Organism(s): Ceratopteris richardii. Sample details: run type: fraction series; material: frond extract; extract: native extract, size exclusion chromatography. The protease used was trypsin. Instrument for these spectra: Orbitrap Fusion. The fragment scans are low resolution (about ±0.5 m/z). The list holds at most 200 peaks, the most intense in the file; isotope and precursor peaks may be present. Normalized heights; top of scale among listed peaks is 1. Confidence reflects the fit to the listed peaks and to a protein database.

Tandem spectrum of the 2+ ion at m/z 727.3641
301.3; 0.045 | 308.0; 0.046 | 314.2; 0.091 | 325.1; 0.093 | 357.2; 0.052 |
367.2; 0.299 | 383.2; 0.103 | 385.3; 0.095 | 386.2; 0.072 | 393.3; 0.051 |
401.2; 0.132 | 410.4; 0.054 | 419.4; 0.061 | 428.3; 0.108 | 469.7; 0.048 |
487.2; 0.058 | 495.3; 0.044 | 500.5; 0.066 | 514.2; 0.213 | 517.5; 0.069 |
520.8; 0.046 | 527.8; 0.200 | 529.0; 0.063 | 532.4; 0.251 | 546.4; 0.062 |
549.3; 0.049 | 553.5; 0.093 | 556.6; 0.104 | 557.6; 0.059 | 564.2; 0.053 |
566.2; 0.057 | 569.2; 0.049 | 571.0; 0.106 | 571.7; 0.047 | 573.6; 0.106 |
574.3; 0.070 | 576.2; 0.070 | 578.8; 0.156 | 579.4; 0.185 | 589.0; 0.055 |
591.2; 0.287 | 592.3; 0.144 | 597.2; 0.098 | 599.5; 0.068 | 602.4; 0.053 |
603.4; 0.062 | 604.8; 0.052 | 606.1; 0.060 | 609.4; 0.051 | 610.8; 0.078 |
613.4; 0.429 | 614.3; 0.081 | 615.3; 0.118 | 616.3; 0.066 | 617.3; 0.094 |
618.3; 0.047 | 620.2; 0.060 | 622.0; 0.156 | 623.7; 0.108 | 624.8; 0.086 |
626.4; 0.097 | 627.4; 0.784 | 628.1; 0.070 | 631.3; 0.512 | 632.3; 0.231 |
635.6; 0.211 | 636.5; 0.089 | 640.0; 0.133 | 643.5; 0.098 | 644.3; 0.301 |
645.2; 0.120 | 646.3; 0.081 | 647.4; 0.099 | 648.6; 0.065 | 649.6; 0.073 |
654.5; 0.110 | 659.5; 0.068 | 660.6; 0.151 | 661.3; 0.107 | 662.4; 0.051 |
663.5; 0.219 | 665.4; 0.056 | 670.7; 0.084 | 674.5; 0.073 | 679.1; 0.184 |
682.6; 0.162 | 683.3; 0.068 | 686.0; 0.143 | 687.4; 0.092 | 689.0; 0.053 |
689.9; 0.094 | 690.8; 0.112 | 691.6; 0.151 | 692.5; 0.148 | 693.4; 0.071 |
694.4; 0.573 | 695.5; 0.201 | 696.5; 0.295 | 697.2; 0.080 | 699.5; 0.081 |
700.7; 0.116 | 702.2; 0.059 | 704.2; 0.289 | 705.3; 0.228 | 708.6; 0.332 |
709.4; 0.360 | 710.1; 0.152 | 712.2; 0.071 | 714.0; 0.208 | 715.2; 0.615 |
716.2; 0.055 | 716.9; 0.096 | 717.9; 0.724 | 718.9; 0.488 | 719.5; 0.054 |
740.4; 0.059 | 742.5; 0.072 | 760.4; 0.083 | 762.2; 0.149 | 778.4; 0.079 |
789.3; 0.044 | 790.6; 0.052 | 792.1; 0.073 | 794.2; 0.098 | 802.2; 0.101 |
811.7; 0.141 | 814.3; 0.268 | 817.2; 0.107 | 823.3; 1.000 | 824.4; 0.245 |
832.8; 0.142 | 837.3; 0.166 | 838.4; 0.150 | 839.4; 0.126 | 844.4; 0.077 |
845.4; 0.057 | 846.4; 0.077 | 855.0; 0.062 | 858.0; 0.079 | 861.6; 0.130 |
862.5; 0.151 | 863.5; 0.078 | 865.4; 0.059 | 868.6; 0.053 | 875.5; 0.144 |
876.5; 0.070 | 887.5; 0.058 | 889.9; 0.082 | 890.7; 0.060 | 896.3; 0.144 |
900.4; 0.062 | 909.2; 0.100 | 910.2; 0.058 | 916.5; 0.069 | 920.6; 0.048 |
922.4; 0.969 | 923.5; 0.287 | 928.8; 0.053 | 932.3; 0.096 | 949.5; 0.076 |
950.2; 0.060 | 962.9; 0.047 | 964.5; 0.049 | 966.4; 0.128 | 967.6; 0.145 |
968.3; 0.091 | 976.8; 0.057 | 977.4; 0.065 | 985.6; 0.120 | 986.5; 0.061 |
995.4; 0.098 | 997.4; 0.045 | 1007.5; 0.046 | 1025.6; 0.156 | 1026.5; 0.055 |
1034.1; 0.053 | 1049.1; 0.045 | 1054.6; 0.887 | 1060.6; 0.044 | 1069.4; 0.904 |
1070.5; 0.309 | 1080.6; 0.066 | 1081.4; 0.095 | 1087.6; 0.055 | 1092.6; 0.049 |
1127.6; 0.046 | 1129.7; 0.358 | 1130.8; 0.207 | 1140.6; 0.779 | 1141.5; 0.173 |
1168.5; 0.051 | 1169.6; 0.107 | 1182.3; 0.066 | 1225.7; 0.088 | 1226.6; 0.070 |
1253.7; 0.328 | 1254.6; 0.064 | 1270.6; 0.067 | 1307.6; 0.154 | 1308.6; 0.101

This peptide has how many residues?
13 residues in total.

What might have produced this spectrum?
TVIAFVEDPDGYK
Probability correct: 0.99

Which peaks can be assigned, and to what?
314.2: b3, 367.2: y3 or b4-H2O, 385.3: b4, 532.4: b5, 579.4: y5, 613.4: b6-H2O, 614.3: b6-H2O isotope, 627.4: y11++, 631.3: b6, 632.3: b6 isotope, 694.4: y6, 695.5: y6 isotope, 742.5: b7-H2O, 760.4: b7, 823.3: y7, 824.4: y7 isotope, 875.5: b8, 876.5: b8 isotope, 922.4: y8, 923.5: y8 isotope, 1069.4: y9, 1070.5: y9 isotope, 1087.6: b10, 1140.6: y10, 1141.5: y10 isotope, 1253.7: y11, 1254.6: y11 isotope, 1307.6: b12, 1308.6: b12 isotope

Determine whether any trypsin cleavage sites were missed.
No site was missed.

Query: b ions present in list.
b3, b4, b5, b6, b7, b8, b10 and b12.

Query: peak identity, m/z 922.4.
Ion: y8. m/z: 922.4. Corresponds to the last 8 residues (VEDPDGYK), charge 1+.